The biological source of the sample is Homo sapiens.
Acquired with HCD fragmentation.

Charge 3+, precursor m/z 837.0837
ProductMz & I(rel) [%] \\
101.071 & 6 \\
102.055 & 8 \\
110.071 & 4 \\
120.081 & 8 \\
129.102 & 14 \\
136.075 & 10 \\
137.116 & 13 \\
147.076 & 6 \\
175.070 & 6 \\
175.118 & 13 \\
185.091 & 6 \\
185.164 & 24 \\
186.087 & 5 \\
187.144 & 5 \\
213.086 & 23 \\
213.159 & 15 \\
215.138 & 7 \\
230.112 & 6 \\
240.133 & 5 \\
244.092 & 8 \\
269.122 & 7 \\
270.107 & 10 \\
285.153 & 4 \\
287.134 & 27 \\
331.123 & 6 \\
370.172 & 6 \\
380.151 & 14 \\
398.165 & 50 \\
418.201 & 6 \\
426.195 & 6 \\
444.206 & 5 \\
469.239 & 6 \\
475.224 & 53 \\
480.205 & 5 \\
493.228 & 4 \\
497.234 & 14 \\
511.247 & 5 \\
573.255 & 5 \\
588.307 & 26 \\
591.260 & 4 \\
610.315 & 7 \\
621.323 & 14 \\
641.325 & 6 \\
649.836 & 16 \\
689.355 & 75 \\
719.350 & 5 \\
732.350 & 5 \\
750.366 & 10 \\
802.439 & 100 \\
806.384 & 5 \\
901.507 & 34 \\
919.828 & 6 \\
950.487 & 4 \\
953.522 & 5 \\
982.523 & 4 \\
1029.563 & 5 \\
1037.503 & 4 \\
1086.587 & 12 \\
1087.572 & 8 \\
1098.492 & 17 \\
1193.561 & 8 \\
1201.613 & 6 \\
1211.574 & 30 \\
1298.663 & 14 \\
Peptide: SSSSLEKSYELPDGQVITIGNER
Estimated confidence: 99%
Modified residues: none; Formula: C106H173N29O41; Mass error: -2.0 ppm; Explained intensity: 81%; Order not fixed by the main ion series: S3-E6, Y9-E10, N21-E22
Ion assignments: 802.439 = y7 | 689.355 = y6 | 475.224 = y4 | 398.165 = int PDGQ | 901.507 = y8 | 1211.574 = b11 | 287.134 = y2-NH3 | 588.307 = y5 | 185.164 = int VI-CO | 213.086 = int PD | 1098.492 = b10 | 649.836 = y12 2+ | 213.159 = int VI | 1298.663 = y12 | 497.234 = int PDGQV | 175.118 = y1 | 1086.587 = y10 | 136.075 = imm Y | 270.107 = int PDG | 1193.561 = b11-H2O | 102.055 = imm E | 244.092 = b3-H2O | 215.138 = int IT | 610.315 = int PDGQVI | 331.123 = b4-H2O | 175.070 = b2 | 147.076 = a2 | 101.071 = imm Q | 641.325 = y12-NH3 2+ | 185.091 = int PD-CO | 418.201 = y3 | 1201.613 = y11 | 573.255 = b6-H2O | 186.087 = int GQ | 1029.563 = y9 | 187.144 = int IT-CO | 719.350 = b7 | 806.384 = b8 | 444.206 = b5-H2O | 285.153 = int GQV | 591.260 = b6 | 493.228 = int SYEL